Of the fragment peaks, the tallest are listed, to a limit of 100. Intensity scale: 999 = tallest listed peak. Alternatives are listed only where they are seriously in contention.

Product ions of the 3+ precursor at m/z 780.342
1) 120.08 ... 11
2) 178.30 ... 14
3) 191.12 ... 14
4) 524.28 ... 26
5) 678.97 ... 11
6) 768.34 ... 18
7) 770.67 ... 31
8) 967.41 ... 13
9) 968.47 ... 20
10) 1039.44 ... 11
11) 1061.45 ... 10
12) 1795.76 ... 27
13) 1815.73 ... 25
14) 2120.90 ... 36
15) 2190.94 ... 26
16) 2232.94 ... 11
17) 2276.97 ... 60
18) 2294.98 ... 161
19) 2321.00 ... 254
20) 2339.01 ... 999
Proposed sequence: FASTHTDSSAQTVSLEDYVSR + a calcium ion in place of two protons (+37.947 Da) (site open) (confidence 0.40); else something else (confidence 0.60)
Measured neutral mass: 2338.004 Da
Ions assigned: 524.28 -> y4; 968.47 -> y8; 1795.76 -> y16; 2120.90 -> y19; 1815.73 -> b17; 1039.44 -> b19++; 191.12 -> a2; 2339.01 -> precursor; 120.08 -> imm F

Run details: Proteolysis was carried out with trypsin. These spectra were measured on Orbitrap Fusion Lumos. Fragment peaks have been charge-reduced to 1+ wherever their charge could be determined.